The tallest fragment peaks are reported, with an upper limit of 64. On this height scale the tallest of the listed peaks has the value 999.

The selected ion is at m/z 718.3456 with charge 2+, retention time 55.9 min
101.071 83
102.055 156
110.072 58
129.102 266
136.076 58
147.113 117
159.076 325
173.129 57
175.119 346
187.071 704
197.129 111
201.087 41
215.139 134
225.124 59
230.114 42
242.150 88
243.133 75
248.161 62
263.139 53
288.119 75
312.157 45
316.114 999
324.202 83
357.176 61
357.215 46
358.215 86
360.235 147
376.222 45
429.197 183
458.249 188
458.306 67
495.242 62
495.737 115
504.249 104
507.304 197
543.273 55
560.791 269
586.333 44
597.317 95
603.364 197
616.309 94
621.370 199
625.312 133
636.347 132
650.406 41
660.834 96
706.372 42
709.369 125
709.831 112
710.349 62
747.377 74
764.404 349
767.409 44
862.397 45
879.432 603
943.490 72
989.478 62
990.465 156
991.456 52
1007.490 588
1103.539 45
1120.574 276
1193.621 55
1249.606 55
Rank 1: DAELQDQEFGKR, confident
Calculated monoisotopic mass: 1434.6739 Da | Intensity explained: 74% | Cleavages seen: 10 of 11 | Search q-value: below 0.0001 | From protein: 182 kDa tankyrase-1-binding protein (TNKS1BP1, Q9C0C2) | Position in protein: 859-870 | Measured neutral mass: 1434.677 Da
Peak annotations:
101.071 → immonium Q
102.055 → immonium E
159.076 → a2
175.119 → y1
187.071 → b2
201.087 → int(AE)
215.139 → int(EL-CO)
225.124 → int(EL-H2O)
242.150 → int(LQ)
243.133 → int(EL)
288.119 → a3
316.114 → b3
357.176 → int(LQD)
360.235 → y3
429.197 → b4
495.242 → y8-H2O^2
495.737 → y8-NH3^2
504.249 → y8^2
507.304 → y4
560.791 → y9^2
616.309 → y10-H2O^2
625.312 → y10^2
636.347 → y5
660.834 → y11^2
709.831 → precursor-NH3^2
747.377 → y6-NH3
764.404 → y6
862.397 → y7-NH3
879.432 → y7
989.478 → y8-H2O
990.465 → y8-NH3
1007.490 → y8
1103.539 → y9-NH3
1120.574 → y9
1249.606 → y10

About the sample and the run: Species listed for the study: Homo sapiens and Mus musculus. For digestion, trypsin was used. Tandem mass spectra were obtained on Q Exactive.